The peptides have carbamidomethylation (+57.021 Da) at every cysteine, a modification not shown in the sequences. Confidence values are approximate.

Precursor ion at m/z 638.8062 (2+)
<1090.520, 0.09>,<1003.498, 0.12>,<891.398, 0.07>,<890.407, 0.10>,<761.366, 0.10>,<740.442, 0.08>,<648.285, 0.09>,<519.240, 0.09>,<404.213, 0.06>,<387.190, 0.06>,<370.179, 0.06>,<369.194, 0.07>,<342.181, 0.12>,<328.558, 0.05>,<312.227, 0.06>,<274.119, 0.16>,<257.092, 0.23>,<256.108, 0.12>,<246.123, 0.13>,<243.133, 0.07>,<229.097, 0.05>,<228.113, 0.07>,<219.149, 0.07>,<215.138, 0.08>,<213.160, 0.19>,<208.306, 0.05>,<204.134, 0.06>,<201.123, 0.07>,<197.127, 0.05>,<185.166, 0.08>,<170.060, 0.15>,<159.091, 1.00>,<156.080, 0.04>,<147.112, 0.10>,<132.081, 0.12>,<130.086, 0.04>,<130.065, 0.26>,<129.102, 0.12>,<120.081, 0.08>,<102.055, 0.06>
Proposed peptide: WSLELEDQEK
Certainty: almost certain
Alternative assignments: none in contention
Modified residues: none
Chemical formula: C56H85N13O21
Calculated mass: 1275.5983 Da
Error: -0.4 ppm
Share of listed intensity explained: 59%
Cleavages seen: 8 of 9
Observed mass: 1275.598 Da
Peak annotations:
m/z 102.055: immonium E
m/z 129.102: y1-18
m/z 130.086: y1-17
m/z 147.112: y1
m/z 159.091: immonium W
m/z 201.123: internal SL
m/z 215.138: internal LE-28
m/z 243.133: internal LE
m/z 246.123: a2
m/z 256.108: b2-18
m/z 274.119: b2
m/z 369.194: b3-18
m/z 387.190: y3-17
m/z 404.213: y3
m/z 519.240: y4
m/z 648.285: y5
m/z 761.366: y6
m/z 890.407: y7
m/z 1003.498: y8
m/z 1090.520: y9

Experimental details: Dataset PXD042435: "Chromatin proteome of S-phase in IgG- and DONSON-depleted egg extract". Sample origin: Xenopus laevis. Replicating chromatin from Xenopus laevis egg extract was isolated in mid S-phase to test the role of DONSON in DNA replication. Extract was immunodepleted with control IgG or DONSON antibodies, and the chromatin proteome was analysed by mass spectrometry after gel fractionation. The sample: material: egg extract replicating chromatin; fraction: band 08. Digestion of the proteins employed trypsin. Instrument used: Orbitrap Fusion Lumos.